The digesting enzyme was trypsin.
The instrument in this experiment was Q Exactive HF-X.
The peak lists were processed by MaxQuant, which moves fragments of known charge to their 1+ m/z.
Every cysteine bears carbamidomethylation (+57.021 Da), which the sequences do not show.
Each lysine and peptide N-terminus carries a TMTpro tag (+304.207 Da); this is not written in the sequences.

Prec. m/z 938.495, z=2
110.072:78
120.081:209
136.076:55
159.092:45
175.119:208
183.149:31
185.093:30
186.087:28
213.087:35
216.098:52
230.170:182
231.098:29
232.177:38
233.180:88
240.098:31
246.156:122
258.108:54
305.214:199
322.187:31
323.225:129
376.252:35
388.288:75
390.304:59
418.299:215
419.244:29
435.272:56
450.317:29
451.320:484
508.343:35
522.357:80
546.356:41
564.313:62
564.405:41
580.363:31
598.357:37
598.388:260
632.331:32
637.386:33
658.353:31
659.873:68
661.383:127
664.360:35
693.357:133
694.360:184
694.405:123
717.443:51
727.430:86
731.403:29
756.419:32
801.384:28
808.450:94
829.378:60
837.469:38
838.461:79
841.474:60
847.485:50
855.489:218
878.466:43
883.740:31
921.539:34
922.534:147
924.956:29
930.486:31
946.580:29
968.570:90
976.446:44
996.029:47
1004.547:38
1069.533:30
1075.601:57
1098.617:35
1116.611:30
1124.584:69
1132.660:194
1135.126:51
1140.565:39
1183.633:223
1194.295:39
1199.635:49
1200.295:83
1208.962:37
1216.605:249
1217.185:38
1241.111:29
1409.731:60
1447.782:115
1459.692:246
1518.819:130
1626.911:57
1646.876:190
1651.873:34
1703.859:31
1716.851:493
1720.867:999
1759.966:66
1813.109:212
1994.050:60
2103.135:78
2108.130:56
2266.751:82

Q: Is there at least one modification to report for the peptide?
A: No, none.

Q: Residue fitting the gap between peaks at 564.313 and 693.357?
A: Difference 129.044, in line with glutamate (E) (residue mass 129.043).

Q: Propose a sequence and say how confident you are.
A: IQDFIFDEELFR
Posterior probability: 99%

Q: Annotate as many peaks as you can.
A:
1183.633 b7
418.299 b1
120.081 F immonium
175.119 y1
305.214 tag ion
693.357 y5
661.383 b3
808.450 b4
564.313 y4
390.304 a1
435.272 y3
546.356 b2
921.539 b5
322.187 y2

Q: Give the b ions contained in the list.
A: b1, b2, b3, b4, b5 and b7.